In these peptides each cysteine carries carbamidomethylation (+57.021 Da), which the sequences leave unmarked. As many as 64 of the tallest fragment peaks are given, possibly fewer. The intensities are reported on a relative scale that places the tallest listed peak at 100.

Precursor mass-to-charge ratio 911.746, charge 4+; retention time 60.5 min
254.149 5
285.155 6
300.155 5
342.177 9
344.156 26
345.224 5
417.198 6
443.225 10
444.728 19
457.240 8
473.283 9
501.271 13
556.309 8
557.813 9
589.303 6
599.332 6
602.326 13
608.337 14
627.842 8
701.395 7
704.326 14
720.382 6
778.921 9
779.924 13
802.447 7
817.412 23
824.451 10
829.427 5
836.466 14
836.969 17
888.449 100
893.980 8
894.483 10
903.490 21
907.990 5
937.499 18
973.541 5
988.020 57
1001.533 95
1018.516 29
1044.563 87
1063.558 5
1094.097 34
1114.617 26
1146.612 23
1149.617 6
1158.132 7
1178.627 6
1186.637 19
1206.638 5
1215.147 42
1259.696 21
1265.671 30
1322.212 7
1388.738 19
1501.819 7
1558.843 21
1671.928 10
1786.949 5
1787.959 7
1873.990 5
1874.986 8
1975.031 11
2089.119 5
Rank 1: KAM(+15.99)LEDIAILTGGQVITSDLGLELKDTTVEQLGR 99%
Theoretical neutral mass: 3642.9390 Da | Matched intensity: 95% | Bonds covered: 27 of 33 | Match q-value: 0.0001 | From protein: Chaperonin GroEL (groEL, P48212) | Organism: Acetivibrio thermocellus | Measured neutral mass: 3642.955 Da | Order not shown by the fragments: K1-E5, L32-R34
Peak assignments: b8 (888.449), b9 (1001.533), y19(2+) (1044.563), y18(2+) (988.020), y23(2+) (1215.147), y20(2+) (1094.097), y24(2+) (1265.671), y9 (1018.516), b6-NH3(2+) (344.156), b10 (1114.617), b7 (817.412), y10 (1146.612), y8 (903.490), y14 (1558.843), y11 (1259.696), y12 (1388.738), y22(2+) (1186.637), b8(2+) (444.728), y17(2+) (937.499), y15(2+) 13C (836.969), b11(2+) (608.337), y15(2+) (836.466), b6 (704.326), b9(2+) (501.271), y5 (602.326), y14(2+) (779.924), y18 (1975.031), b8-CH4SO (824.451), y15 (1671.928), y16(2+) 13C (894.483), b15(2+) (778.921), y4 (473.283), b10(2+) (557.813), internal GGQV (342.177), y16(2+) (893.980), y17 13C (1874.986), b12-H2O(2+) (627.842), y25(2+) (1322.212), y6 (701.395), y7 (802.447), y16 13C (1787.959), y13 (1501.819), y21(2+) (1158.132), y21-NH3(2+) (1149.617), internal GQV (285.155), b5 (589.303), b14-H2O(2+) (720.382), internal ITSD (417.198), b11-H2O(2+) (599.332), b21-NH3(2+) (1063.558), y17 (1873.990), y3 (345.224), y16 (1786.949), a9 (973.541), y23-NH3(2+) (1206.638), internal DIA (300.155)

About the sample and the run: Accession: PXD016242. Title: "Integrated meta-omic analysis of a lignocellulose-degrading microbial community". Conditions of this sample: organism: SEM1b microbial consortium (Ruminiclostridium thermocellum, Coprothermobacter proteolyticus, Methanothermobacter thermautotrophicus and others); material: cells from culture; medium: spruce cellulose medium; time: 23 h. Proteolysis was carried out with trypsin. The peptide ions were fragmented by HCD; the mass spectrometer was Q Exactive.